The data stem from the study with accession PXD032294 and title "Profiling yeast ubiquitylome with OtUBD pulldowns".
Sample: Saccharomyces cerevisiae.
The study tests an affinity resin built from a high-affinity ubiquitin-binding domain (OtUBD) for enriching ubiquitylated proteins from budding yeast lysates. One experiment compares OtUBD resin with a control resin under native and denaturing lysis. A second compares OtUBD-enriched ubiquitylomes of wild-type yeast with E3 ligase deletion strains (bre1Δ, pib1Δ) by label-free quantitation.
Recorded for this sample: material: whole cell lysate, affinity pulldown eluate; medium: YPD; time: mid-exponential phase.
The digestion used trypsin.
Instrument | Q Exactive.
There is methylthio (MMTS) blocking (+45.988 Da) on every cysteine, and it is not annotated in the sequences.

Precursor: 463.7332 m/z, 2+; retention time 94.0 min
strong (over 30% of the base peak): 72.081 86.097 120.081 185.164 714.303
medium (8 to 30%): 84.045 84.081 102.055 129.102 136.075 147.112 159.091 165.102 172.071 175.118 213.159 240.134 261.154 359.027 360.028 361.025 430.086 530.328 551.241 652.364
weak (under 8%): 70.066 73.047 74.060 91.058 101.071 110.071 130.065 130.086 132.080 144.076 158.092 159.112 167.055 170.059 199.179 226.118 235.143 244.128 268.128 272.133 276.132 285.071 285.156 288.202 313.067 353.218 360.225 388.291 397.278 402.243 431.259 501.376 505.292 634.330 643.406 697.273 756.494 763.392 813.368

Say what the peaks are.
immonium V: 72.08
immonium L/I: 86.10
immonium Y: 136.08
y1-NH3: 158.09
y1: 175.12
a2: 185.16
b2: 213.16
y2-NH3: 272.13
int. YC-CO: 285.07
int. YC: 313.07
y3: 402.24
y4: 551.24
y5-NH3: 697.27
y5: 714.30
y6: 813.37

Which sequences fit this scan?
LVYCLNR
Est. probability: 0.99

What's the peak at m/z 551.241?
What appears at m/z 551.241 is y4, namely the last 4 residues (CLNR), charge 1+.